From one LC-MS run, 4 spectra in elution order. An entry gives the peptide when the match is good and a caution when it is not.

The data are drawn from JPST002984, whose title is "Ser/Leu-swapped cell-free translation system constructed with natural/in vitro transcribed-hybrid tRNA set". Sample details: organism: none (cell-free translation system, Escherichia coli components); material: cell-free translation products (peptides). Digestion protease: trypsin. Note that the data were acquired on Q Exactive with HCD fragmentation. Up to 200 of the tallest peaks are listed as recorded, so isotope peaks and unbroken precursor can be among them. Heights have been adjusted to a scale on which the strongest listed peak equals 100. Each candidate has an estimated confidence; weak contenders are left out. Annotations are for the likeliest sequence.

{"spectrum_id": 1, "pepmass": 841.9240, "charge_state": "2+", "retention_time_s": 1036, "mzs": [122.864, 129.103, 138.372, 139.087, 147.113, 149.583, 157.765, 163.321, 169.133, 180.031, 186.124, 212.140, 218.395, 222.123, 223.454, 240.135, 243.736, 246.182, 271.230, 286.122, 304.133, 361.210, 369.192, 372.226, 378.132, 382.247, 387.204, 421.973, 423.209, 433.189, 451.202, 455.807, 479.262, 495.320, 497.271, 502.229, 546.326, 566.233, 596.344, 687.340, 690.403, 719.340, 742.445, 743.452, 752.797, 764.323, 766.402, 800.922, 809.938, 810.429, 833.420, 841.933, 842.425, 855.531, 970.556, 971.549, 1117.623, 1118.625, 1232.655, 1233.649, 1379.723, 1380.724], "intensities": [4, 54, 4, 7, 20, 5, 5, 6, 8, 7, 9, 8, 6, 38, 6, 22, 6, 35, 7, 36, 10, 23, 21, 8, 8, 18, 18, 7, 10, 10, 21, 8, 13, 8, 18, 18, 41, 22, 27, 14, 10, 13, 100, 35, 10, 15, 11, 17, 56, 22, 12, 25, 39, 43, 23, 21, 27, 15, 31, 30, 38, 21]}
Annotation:
| m/z | ion |
|---|---|
| 129.10 | y(1)-H2O |
| 147.11 | y(1) |
| 186.12 | internal-GK |
| 240.14 | b(2)-CH4SO |
| 246.18 | y(2) |
| 286.12 | b(2)-H2O |
| 304.13 | b(2) |
| 361.21 | y(3) |
| 378.13 | internal-DFD |
| 382.25 | internal-PVGK |
| 387.20 | b(3)-CH4SO |
| 423.21 | a(3) |
| 433.19 | b(3)-H2O |
| 451.20 | b(3) |
| 497.27 | internal-PVGKD |
| 502.23 | b(4)-CH4SO |
| 546.33 | y(5) |
| 566.23 | b(4) |
| 596.34 | internal-PVGKDV |
| 719.34 | b(12)++ |
| 742.45 | y(7) |
| 743.45 | y(7) isotope |
| 764.32 | b(6)-CH4SO |
| 833.42 | p-NH3++ |
| 841.93 | p++ |
| 855.53 | y(8) |
| 970.56 | y(9) |
| 1117.62 | y(10) |
| 1118.63 | y(10) isotope |
| 1232.66 | y(11) |
| 1233.65 | y(11) isotope |
| 1379.72 | y(12) |
| 1380.72 | y(12) isotope |
Top hit: (+27.99)-M(+15.99)KFDFDLPVGKDVK
Confidence: 0.90

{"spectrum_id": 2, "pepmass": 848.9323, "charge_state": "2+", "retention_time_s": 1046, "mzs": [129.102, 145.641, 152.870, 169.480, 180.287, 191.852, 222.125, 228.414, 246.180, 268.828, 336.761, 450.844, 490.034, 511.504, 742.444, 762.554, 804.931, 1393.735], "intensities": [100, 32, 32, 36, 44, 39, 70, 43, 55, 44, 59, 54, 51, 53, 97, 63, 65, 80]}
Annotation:
| m/z | ion |
|---|---|
| 129.10 | y(1)-H2O |
| 246.18 | y(2) |
| 742.44 | y(7) |
Top hit: KFDFDVDSPVGKDVK as its M+1 isotope
Confidence: 0.60

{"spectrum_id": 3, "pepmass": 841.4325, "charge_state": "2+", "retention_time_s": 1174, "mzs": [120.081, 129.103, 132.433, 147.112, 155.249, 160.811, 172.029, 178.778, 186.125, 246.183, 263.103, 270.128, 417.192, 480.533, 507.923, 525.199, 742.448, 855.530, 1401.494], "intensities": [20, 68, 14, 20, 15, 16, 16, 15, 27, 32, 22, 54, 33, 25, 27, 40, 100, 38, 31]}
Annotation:
| m/z | ion |
|---|---|
| 120.08 | imm F |
| 129.10 | y(1)-H2O |
| 147.11 | y(1) |
| 246.18 | y(2) |
| 525.20 | internal-FDFD |
| 742.45 | y(7) |
| 855.53 | y(8) |
Top hit: KFDFDGDLPVGKDVK as its M+2 isotope
Confidence: 0.85

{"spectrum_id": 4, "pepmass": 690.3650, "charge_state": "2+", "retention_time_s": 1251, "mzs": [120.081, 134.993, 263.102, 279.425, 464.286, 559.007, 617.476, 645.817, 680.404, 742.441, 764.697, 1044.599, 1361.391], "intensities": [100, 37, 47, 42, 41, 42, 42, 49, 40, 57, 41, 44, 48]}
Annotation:
| m/z | ion |
|---|---|
| 120.08 | imm F |
| 263.10 | b(2) |
| 742.44 | y(7) |
Top hit: DFDFLPVGKDVK
Confidence: 0.45